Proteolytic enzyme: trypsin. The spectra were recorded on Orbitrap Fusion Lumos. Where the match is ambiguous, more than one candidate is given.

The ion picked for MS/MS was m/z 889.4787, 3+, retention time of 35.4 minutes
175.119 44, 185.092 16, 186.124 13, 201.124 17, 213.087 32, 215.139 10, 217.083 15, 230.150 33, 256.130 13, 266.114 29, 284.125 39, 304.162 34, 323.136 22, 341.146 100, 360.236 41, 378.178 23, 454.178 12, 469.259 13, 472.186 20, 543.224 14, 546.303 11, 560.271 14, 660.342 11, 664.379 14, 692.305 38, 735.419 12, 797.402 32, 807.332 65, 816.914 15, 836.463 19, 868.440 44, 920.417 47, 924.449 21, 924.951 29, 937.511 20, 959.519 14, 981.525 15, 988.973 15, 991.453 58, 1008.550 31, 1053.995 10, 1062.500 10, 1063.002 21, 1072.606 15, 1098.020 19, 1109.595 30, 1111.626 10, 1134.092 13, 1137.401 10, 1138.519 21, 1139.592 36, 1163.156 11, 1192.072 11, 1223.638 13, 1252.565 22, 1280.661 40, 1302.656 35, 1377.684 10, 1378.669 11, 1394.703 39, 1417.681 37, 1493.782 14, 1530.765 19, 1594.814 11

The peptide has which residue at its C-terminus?
That is arginine (R).

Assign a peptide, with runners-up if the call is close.
GITKPVTFDITVNGNTATTAFKVDR (prob. 0.99)

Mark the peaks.
175.12 y1 | 469.26 y8^2 | 664.38 y5 | 735.42 y6 | 836.46 y7 | 937.51 y8 | 959.52 b9 | 1008.55 y9 | 1072.61 b10 | 1109.60 y10 | 1134.09 y21^2 | 1223.64 y11 | 1280.66 y12 | 1377.68 y13-NH3 | 1394.70 y13 | 1493.78 y14 | 1594.81 y15
Probable co-eluting peptide: DKNTTC[Carbamidomethyl]SC[Carbamidomethyl]YESANFAIDLC[Carbamidomethyl]DER, charge 3, m/z 890.37; its peaks: 304.16 y2 | 560.27 b5 | 692.31 y5 | 807.33 b7 | 920.42 y7 | 991.45 y8 | 1138.52 y9 | 1252.57 y10